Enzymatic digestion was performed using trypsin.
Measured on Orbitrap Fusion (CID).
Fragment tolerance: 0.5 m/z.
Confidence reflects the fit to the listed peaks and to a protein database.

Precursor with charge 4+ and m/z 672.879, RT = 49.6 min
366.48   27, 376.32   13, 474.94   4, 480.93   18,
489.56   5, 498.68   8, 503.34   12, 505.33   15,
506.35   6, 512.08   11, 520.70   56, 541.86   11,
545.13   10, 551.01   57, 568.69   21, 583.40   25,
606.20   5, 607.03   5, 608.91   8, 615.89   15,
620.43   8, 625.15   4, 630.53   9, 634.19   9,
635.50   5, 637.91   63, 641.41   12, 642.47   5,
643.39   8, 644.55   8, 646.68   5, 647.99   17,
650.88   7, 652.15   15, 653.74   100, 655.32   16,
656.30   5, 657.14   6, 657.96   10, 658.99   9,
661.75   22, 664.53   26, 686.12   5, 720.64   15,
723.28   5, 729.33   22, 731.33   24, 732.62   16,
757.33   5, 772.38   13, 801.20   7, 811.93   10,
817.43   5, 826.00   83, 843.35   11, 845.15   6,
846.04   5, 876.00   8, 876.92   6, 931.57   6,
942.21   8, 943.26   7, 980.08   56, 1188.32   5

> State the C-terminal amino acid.
Lysine, symbol K.

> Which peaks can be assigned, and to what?
376.32 y1 +K[TMT6plex], 505.33 y2 +E, 634.19 y3 +E, 731.33 y4 +P, 366.48 y4^2, 520.70 y7^2 +PPN, 876.00 y12^2, 541.86 b9^2, 720.64 b10^2 +K[TMT6plex], 480.93 b10^3, 551.01 b12^3 +PL, 653.74 b15^3 +PPN, 506.35 y2 M+1

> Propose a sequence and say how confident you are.
#1 [TMT6plex]-DAGTLNHGSK[TMT6plex]PLPPNPEEK[TMT6plex]	0.99